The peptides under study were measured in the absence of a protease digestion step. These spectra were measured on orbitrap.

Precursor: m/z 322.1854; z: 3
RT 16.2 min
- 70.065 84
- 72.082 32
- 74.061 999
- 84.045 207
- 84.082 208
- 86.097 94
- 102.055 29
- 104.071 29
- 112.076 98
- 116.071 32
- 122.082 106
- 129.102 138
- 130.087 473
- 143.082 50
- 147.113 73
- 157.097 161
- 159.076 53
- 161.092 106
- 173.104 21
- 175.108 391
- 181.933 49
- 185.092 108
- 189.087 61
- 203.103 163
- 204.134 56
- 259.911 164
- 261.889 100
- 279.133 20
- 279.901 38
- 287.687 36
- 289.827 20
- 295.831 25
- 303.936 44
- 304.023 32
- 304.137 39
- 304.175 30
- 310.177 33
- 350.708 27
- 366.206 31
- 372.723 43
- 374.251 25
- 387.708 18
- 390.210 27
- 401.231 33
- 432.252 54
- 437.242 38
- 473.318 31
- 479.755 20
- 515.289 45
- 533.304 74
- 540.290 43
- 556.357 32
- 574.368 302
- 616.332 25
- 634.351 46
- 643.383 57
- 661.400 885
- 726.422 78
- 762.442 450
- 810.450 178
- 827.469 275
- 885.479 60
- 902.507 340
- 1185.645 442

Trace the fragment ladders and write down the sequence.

The precursor is at m/z 322.1854, its charge is 3+, and its neutral mass is 963.534 Da.

y ladder from the C-terminus, baseline water + proton = 19.018:
y1 147.113: +128.095 = K
y2 204.134: +57.021 = G
y4 473.318: +269.184 = tentatively L/I + R, order unknown
y5 574.368: +101.050 = T
y6 661.400: +87.032 = S
y7 762.442: +101.042 = T
Remainder from the last y ion to MH+: 202.10 = possibly T + T

So far the sequence reads {202.10}TST{269.184}GK, with masses in place of the unread parts.

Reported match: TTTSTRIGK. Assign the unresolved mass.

202.10: TT, 202.095 by calculation
269.184: RI, 269.185 by calculation
Peptide mass: 963.535 Da (calculated).

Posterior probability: 0.99
Marked peaks: 74.061 [y1++], 661.400 [y6], 130.087 [y1-NH3], 762.442 [y7], 175.108 [a2], 574.368 [y5], 84.082 [imm(K-NH3)], 203.103 [b2], 129.102 [y1-H2O], 185.092 [b2-H2O], 161.092 [internal TS-CO], 86.097 [imm(L/I)], 147.113 [y1], 189.087 [internal TS], 643.383 [y6-H2O], 204.134 [y2], 432.252 [y8++], 372.723 [y7-H2O++], 287.687 [y5++], 556.357 [y5-H2O], 473.318 [y4]